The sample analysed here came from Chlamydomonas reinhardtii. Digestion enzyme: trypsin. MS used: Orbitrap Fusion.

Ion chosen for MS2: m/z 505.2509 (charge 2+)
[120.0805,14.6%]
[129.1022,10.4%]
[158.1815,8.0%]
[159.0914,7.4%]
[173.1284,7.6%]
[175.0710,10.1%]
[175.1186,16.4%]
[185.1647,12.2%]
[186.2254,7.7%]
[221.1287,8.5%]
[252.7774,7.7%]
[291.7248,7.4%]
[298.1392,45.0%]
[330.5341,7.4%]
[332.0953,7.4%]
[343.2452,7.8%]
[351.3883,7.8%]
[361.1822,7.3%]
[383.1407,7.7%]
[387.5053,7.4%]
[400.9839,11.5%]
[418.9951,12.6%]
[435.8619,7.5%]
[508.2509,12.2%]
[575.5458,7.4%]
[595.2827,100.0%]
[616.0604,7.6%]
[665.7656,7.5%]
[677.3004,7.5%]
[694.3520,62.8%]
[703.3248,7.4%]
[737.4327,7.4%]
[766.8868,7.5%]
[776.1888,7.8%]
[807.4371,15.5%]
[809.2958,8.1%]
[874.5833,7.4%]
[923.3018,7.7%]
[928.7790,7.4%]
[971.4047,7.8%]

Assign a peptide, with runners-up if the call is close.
{"DSLVSFGER": "high, 99%"}

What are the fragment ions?
immonium F (120.0805), a2 (175.0710), y1 (175.1186), b3-H2O (298.1392), y3 (361.1822), y4 (508.2509), y5 (595.2827), y6 (694.3520), y7 (807.4371)

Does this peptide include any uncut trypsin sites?
Zero missed sites.

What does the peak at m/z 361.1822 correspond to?
The ion at m/z 361.1822 is y3, corresponding to the last 3 residues (GER), charge 1+.

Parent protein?
aspartate kinase (CHLRE_10g458500v5, A0A2K3DBP3), residues 198 to 206.